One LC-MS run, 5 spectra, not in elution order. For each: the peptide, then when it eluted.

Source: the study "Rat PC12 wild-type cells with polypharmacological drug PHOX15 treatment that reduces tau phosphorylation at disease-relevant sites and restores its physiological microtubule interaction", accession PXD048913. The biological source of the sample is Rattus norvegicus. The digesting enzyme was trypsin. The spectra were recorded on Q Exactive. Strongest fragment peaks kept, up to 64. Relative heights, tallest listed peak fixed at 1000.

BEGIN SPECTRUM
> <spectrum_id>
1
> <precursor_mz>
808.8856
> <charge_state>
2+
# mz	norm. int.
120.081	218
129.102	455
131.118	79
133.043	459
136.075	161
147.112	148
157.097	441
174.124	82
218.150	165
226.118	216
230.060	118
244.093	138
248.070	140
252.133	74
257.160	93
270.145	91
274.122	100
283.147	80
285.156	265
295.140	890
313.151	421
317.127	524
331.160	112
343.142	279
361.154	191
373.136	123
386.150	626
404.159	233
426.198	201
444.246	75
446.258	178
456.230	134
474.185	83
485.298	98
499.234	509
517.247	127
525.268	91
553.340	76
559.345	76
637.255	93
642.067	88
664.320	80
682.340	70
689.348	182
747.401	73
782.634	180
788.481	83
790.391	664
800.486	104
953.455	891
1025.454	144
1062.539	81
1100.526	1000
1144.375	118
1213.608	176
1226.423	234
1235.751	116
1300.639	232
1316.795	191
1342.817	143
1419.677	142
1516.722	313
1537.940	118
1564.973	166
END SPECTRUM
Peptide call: (+43.01)-LC(+57.02)SLFYTNEEVAK
Confidence in the match: highly likely, 90%
Peak labels: 120.081 = Imm-F, 129.102 = a1, 133.043 = Imm-C(cam), 136.075 = Imm-Y, 147.112 = y1, 157.097 = b1, 218.150 = y2, 230.060 = C(+57.02)S-H2O internal, 244.093 = NE internal, 248.070 = C(+57.02)S internal, 317.127 = b2, 343.142 = C(+57.02)SL-H2O internal, 361.154 = C(+57.02)SL internal, 373.136 = NEE internal, 386.150 = b3-H2O, 404.159 = b3, 446.258 = y4, 474.185 = TNEE internal, 499.234 = b4-H2O, 517.247 = b4, 525.268 = LFYT internal, 664.320 = b5, 689.348 = y6, 790.391 = y7, 953.455 = y8, 1100.526 = y9, 1213.608 = y10, 1300.639 = y11
Retention time: 129.4 min

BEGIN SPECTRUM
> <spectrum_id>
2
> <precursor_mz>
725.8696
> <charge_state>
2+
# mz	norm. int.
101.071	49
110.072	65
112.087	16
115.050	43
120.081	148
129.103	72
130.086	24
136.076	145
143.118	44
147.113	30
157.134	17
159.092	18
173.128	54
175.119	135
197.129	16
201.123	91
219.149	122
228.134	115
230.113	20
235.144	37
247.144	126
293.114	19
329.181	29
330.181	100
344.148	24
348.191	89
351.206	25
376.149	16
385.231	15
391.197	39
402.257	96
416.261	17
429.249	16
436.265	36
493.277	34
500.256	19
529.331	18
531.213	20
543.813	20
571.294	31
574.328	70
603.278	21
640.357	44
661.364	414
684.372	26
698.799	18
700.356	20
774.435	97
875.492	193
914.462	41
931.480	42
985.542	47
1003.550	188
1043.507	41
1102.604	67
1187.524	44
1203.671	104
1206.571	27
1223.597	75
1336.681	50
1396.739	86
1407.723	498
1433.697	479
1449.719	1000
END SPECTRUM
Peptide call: (+43.01)-ALYETELADARR
Confidence in the match: highly likely, 90%
Peak labels: 112.087 = Imm-R-NH3, 115.050 = b1, 136.076 = Imm-Y, 175.119 = y1, 228.134 = b2, 351.206 = y6(2+), 385.231 = y3-NH3, 391.197 = b3, 402.257 = y3, 500.256 = y4-NH3, 571.294 = y5-NH3, 603.278 = b5-H2O, 684.372 = y6-NH3, 914.462 = y8-NH3, 1043.507 = y9-NH3, 1206.571 = y10-NH3, 1223.597 = y10, 1336.681 = y11
Retention time: 94.1 min

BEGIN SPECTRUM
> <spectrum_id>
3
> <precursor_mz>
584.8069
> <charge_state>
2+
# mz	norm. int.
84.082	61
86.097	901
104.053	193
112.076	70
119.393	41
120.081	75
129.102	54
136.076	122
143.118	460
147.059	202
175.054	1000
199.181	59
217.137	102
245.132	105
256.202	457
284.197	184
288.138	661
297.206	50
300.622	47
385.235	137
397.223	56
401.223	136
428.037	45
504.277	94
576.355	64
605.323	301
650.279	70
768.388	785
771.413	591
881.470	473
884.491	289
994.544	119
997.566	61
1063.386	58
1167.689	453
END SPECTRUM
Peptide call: (+43.01)-MLLYTEVTR
Confidence in the match: highly likely, 90%
Peak labels: 86.097 = Imm-L/I, 104.053 = Imm-M, 136.076 = Imm-Y, 147.059 = a1, 175.054 = b1, 288.138 = b2, 401.223 = b3, 504.277 = y4, 605.323 = y5, 768.388 = y6, 881.470 = y7, 994.544 = y8
Retention time: 124.0 min

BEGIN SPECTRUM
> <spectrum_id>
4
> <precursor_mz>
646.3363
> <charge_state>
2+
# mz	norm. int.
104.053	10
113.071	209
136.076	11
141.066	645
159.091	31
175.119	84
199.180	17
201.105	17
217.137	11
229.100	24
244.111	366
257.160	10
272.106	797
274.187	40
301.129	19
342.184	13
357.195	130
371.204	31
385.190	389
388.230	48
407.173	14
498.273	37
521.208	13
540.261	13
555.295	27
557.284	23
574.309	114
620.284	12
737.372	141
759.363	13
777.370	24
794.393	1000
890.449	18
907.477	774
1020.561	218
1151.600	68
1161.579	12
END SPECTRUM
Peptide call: (+43.01)-PMILGYWNVR
Confidence in the match: highly likely, 90%
Peak labels: 104.053 = Imm-M, 113.071 = a1, 136.076 = Imm-Y, 141.066 = b1, 159.091 = Imm-W, 175.119 = y1, 244.111 = a2, 257.160 = y2-NH3, 272.106 = b2, 274.187 = y2, 301.129 = WN internal, 357.195 = a3, 371.204 = y3-NH3, 385.190 = b3, 388.230 = y3, 407.173 = GYW internal, 498.273 = b4, 555.295 = b5, 557.284 = y4-NH3, 574.309 = y4, 737.372 = y5, 777.370 = y6-NH3, 794.393 = y6, 890.449 = y7-NH3, 907.477 = y7, 1020.561 = y8, 1151.600 = y9
Retention time: 140.1 min

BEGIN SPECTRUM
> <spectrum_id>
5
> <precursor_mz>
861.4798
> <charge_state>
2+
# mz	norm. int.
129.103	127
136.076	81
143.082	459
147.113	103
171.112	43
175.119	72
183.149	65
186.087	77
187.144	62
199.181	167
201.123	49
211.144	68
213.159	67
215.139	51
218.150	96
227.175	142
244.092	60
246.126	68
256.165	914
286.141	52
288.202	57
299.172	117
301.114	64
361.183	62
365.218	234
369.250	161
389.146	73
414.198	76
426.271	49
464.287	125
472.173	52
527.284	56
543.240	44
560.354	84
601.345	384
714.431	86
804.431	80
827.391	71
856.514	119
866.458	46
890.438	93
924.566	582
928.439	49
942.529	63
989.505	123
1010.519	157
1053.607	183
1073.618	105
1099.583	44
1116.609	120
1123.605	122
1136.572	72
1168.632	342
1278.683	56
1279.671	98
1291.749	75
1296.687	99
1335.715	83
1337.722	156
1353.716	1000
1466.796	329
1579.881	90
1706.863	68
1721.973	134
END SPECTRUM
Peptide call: (+43.01)-VLLGQDEPLIHVFAK
Confidence in the match: highly likely, 90%
Peak labels: 129.103 = y1-H2O, 143.082 = b1, 147.113 = y1, 171.112 = LG internal, 183.149 = PL-CO internal, 186.087 = GQ internal, 199.181 = LL-CO internal, 201.123 = y2-NH3, 211.144 = PL internal, 218.150 = y2, 227.175 = LL internal, 244.092 = QD internal, 256.165 = b2, 299.172 = LGQ internal, 301.114 = GQD internal, 365.218 = y3, 369.250 = b3, 414.198 = LGQD internal, 426.271 = b4, 464.287 = y4, 560.354 = PLIHV internal, 601.345 = y5, 714.431 = y6, 924.566 = y8, 1053.607 = y9, 1168.632 = y10, 1278.683 = y11-H2O, 1279.671 = y11-NH3, 1296.687 = y11, 1335.715 = y12-H2O, 1353.716 = y12, 1466.796 = y13, 1579.881 = y14
Retention time: 130.0 min